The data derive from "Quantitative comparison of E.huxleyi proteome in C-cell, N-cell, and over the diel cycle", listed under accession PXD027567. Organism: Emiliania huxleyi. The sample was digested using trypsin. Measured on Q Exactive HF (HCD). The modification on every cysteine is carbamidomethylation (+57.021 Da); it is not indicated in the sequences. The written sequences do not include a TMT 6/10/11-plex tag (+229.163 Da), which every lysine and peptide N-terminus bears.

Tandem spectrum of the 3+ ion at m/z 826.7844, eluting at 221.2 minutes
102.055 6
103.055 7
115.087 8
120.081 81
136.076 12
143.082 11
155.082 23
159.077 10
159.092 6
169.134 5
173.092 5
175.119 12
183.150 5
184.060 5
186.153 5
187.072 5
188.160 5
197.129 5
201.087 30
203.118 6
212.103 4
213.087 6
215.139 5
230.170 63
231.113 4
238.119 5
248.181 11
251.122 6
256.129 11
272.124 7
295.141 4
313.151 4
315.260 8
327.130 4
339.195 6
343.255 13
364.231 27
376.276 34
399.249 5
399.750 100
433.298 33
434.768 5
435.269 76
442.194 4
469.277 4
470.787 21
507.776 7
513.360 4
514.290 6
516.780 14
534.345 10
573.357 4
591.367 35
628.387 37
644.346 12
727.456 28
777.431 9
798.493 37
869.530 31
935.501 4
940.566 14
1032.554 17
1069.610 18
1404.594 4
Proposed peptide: IGLDVAAAEFMVPGTGEGTGK
How sure: 99%
Other candidates: -
Elemental formula: C104[13C]8H182N24[15N]2O34S | Calculated monoisotopic mass: 2477.3242 Da | Precursor error: +2.9 ppm | From protein: phosphopyruvate hydratase (ENO1, R1ELY8) | Measured neutral mass: 2477.331 Da
Ions assigned:
ion	m/z
imm E	102.055
int AA-CO	115.087
imm F	120.081
int AA	143.082
int PG	155.082
int GT	159.077
int VP-CO	169.134
int AE-CO	173.092
int GE	187.072
int VP	197.129
int AE	201.087
cleaved tag	230.170
int PGT-H2O	238.119
int PGT	256.129
int AAE	272.124
int PGTG	313.151
a1	315.260
b1	343.255
y1	376.276
y2	433.298
int PGTGE	442.194
y9-H2O++	507.776
b3	513.360
y9++	516.780
y3	534.345
y4-H2O	573.357
y4	591.367
b4	628.387
b5	727.456
y6	777.431
b6	798.493
b7	869.530
y8	935.501
b8	940.566
y9	1032.554
b9	1069.610